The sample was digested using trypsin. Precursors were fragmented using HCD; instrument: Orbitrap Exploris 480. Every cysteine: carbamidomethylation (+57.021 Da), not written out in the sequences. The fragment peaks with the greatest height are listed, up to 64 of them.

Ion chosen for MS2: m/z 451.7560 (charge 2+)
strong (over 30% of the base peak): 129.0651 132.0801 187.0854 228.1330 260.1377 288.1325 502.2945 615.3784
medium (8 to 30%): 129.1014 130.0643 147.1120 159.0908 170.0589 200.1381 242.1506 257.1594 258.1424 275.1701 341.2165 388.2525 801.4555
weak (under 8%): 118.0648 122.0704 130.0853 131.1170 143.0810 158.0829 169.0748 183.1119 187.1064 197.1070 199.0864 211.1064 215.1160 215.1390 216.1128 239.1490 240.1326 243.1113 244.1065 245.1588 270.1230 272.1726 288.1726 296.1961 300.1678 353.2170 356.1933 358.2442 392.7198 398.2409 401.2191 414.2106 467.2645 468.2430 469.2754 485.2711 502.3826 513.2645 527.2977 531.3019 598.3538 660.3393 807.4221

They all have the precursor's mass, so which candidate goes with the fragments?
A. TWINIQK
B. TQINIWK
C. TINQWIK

Best fit: A
Totals of matched b and y ions: 8 for A, 2 for B and 3 for C.

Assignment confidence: 99%
Fragment annotation:
  129.10 y1-H2O
  130.09 y1-NH3
  147.11 y1
  159.09 imm(W)
  200.14 IN-CO internal
  228.13 IN internal
  242.15 IQ internal
  257.16 y2-H2O
  258.14 y2-NH3
  260.14 a2
  270.12 b2-H2O
  272.17 WI-CO internal
  275.17 y2
  288.13 b2
  300.17 WI internal
  341.22 INI internal
  356.19 NIQ internal
  388.25 y3
  392.72 y6-NH3(2+)
  401.22 b3
  414.21 WIN internal
  469.28 INIQ internal
  485.27 y4-NH3
  502.29 y4
  527.30 WINI internal
  598.35 y5-NH3
  615.38 y5
  801.46 y6